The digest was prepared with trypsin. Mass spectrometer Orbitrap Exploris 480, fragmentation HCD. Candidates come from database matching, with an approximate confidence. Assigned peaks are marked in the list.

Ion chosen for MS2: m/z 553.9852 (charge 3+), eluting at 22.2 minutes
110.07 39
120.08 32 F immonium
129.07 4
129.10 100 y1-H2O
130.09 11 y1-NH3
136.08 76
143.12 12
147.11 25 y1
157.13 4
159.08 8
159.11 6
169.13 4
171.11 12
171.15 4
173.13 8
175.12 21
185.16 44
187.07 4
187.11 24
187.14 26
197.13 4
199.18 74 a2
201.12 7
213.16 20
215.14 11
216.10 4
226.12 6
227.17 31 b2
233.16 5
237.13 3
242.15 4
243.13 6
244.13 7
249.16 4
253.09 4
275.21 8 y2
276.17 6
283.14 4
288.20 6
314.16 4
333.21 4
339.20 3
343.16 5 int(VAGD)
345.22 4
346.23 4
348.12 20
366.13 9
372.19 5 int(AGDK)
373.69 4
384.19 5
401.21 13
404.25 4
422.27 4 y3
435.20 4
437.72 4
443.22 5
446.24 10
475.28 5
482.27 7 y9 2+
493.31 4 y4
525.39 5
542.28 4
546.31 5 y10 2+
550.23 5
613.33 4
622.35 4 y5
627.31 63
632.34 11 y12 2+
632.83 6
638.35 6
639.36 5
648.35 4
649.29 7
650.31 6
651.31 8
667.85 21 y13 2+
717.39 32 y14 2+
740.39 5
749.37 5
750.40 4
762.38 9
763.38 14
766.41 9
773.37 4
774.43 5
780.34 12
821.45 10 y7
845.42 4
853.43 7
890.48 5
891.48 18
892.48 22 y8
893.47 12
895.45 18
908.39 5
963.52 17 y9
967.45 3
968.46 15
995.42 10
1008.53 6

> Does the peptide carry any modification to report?
No, there is none to report.

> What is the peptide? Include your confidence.
LIVAGDKAAAQEAFKK [secure]
Further peaks fit a co-eluting peptide: VLEQYAASVK (2+, m/z 554.31): 213.16 -> b2 | 333.21 -> y3 | 404.25 -> y4 | 475.28 -> y5 | 638.35 -> y6 | 766.41 -> y7 | 895.45 -> y8 | 1008.53 -> y9